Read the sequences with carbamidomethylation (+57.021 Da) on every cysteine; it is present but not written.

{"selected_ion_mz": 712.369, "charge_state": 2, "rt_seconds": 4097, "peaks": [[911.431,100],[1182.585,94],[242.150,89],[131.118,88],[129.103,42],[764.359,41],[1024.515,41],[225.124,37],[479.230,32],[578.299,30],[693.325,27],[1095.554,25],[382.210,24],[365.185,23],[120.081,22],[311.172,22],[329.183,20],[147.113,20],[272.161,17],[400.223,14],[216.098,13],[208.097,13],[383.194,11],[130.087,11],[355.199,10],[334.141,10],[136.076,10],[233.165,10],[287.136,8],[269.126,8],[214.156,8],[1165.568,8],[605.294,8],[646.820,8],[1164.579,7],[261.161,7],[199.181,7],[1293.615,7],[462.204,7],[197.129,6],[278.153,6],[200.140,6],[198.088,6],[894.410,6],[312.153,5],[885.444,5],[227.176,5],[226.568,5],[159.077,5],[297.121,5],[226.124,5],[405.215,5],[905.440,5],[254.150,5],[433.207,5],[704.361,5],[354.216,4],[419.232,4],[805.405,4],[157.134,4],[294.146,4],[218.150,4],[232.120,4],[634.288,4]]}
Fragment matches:
ion	m/z
y8	911.431
y11	1182.585
b2	242.150
y1-H2O	129.103
y7	764.359
y9	1024.515
b2-NH3	225.124
y4	479.230
y5	578.299
y6	693.325
y10	1095.554
b4-H2O	382.210
y3	365.185
F immonium	120.081
b3-H2O	311.172
b3	329.183
y1	147.113
SAI internal	272.161
b4	400.223
QS internal	216.098
b4-NH3	383.194
y1-NH3	130.087
FAD internal	334.141
IF-CO internal	233.165
QSA internal	287.136
QSA-H2O internal	269.126
a2	214.156
y11-NH3	1165.568
y12-H2O++	646.820
y11-H2O	1164.579
IF internal	261.161
y12-NH3	1293.615
y4-NH3	462.204
y2	278.153
QS-H2O internal	198.088
y8-NH3	894.410
b3-NH3	312.153
SA internal	159.077
SAI-H2O internal	254.150
FADV internal	433.207
SAIF internal	419.232
What it could be: {"LQSAIFADVNSMK": 0.99}
Matched intensity: 80%
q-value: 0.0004
Protein: S-layer protein (Ferpe_1133, H9UCJ1)
Position in protein: 293-305
Order not shown by the fragments: L1-Q2

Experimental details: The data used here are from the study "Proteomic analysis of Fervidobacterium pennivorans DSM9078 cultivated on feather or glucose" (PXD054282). The sample derives from Fervidobacterium pennivorans DSM 9078. Experimental condition: strain: DSM 9078; genome: CP003260. Proteins were proteolysed with trypsin. The peptides were measured on Orbitrap Exploris 480.